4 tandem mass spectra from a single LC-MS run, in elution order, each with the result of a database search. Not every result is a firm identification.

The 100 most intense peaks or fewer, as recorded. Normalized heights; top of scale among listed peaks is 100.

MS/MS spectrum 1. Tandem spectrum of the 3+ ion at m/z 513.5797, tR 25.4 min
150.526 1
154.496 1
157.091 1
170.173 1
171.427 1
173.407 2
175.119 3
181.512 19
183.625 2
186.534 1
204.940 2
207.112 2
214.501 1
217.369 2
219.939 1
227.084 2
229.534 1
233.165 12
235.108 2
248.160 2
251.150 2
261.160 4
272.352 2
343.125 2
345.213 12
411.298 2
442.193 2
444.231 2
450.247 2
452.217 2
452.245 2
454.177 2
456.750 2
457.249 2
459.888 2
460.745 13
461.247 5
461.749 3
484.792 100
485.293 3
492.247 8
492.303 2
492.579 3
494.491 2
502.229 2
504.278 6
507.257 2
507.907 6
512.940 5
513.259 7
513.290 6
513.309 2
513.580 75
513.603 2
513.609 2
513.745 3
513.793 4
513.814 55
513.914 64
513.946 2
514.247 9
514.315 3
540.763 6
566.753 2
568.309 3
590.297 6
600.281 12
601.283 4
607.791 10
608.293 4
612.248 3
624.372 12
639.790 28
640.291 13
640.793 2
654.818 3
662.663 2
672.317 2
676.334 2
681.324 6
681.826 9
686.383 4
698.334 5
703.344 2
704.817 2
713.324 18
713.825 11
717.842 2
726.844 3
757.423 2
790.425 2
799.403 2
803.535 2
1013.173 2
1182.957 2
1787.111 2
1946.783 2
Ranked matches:
* LFFRPEHC(+57.02)GM(+15.99)TK (prob. 0.85)
* something unlisted (prob. 0.15)
Modifications: carbamidomethylation on C8 and oxidation on M10
Calculated mass: 1537.7170 Da
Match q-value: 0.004
Residues the ladder does not order: F3-E6, G9-M10, T11-K12
Peak annotations: precursor³⁺ 513.580 | y10²⁺ 639.790 | y11²⁺ 713.324 | y10²⁺ 13C 640.291 | a2 233.165 | y11²⁺ 13C 713.825 | y10-CH4SO²⁺ 607.791 | y11-CH4SO²⁺ 13C 681.826 | precursor-CH4SO³⁺ 492.247 | y11-CH4SO²⁺ 681.324 | precursor-NH3³⁺ 507.907 | y10-CH4SO²⁺ 13C 608.293 | b2 261.160 | y5 612.248 | precursor-CH4SO³⁺ 13C 492.579 | y11-NH3²⁺ 704.817 | y2 248.160 | y10²⁺ 13C2 640.793 | y4 452.217 | b6 790.425

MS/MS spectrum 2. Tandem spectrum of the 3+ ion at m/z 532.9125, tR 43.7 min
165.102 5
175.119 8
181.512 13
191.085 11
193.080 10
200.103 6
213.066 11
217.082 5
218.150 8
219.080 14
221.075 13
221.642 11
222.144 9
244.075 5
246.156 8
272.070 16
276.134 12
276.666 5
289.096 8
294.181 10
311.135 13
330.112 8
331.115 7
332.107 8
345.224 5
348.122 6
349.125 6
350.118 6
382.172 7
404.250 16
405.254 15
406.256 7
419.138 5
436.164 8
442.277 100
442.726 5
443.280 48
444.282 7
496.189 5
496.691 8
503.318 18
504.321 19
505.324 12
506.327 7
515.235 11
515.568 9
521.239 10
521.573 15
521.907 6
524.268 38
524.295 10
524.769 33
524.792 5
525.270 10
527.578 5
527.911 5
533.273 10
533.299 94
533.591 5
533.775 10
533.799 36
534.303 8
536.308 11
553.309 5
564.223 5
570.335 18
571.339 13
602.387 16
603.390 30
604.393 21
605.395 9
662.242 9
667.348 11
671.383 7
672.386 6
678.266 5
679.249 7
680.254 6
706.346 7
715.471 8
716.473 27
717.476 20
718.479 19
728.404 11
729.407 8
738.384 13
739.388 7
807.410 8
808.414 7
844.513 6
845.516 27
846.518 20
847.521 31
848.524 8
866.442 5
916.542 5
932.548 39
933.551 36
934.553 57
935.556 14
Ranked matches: no reliable match

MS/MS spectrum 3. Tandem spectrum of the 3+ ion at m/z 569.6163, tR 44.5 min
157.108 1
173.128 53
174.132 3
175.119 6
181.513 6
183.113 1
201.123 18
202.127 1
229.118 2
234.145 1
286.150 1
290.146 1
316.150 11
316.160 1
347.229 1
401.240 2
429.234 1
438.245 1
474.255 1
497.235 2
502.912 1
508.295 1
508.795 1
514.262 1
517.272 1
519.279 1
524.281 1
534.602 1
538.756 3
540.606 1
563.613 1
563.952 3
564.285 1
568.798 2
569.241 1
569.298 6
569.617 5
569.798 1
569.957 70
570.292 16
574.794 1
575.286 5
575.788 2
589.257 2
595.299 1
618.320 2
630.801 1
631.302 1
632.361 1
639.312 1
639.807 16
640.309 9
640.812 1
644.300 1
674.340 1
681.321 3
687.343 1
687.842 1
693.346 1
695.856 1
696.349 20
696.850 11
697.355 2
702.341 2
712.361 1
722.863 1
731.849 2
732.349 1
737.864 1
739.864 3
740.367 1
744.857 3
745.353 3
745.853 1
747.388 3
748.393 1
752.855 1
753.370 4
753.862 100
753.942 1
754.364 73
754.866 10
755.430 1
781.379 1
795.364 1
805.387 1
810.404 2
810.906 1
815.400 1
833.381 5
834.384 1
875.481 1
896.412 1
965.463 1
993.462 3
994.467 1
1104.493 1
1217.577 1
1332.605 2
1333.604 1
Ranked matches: unassigned

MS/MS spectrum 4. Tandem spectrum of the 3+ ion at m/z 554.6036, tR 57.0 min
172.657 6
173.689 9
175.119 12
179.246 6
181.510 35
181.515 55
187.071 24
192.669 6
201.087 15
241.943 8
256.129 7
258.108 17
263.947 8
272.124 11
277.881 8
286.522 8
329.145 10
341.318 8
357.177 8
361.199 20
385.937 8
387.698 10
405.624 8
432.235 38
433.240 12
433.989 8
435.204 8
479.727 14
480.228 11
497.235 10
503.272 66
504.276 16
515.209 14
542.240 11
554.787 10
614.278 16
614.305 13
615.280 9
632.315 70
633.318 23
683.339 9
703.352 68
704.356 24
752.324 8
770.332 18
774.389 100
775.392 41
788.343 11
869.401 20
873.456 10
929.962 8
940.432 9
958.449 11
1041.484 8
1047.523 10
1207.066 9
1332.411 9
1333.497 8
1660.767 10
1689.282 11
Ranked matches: no confident match

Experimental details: Source species: Chlamydomonas reinhardtii. Sample details: strain: CC-4422 (dhc1b-3, mt+); genotype: dhc1b-3 temperature-sensitive dynein-2 heavy chain mutant; material: cilia; treatment: 34 °C for 10 hours, in situ DSSO cross-linking; medium: Tris-acetate-phosphate (TAP); extract: DSSO cross-linked peptides, size exclusion chromatography fraction; fraction: SEC B12. The enzyme used for digestion was trypsin. What were the spectra measured on? Orbitrap Eclipse.